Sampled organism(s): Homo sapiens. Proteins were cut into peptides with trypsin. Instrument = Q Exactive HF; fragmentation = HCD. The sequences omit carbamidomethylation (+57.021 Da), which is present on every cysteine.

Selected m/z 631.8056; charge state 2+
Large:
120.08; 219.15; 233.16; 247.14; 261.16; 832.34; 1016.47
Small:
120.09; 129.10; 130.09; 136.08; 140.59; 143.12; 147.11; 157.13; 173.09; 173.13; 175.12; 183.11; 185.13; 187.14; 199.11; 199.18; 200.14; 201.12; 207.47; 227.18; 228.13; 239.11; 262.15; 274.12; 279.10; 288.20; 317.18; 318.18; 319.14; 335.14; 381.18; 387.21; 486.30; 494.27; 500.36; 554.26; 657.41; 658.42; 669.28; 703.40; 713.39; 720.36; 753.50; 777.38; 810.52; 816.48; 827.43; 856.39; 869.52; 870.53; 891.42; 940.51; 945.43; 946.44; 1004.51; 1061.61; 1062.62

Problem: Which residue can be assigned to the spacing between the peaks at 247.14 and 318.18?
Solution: Observed difference: 71.04. Matching residue: alanine (A). Residue mass: 71.04.

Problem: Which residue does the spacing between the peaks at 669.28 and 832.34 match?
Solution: Gap 163.06: tyrosine (Y), residue mass 163.06.

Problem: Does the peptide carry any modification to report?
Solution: Modifications to report: none.

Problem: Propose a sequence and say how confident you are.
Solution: FVALYDYESR
Reliability: 99%

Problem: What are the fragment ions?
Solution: 175.12 -> y1 | 262.15 -> y2 | 554.26 -> y4 | 669.28 -> y5 | 832.34 -> y6 | 945.43 -> y7 | 1016.47 -> y8 | 247.14 -> b2 | 318.18 -> b3 | 219.15 -> a2 | 157.13 -> int(AL-CO) | 185.13 -> int(AL) | 279.10 -> int(YD) | 120.08 -> immonium F | 136.08 -> immonium Y | 946.44 -> y7 13C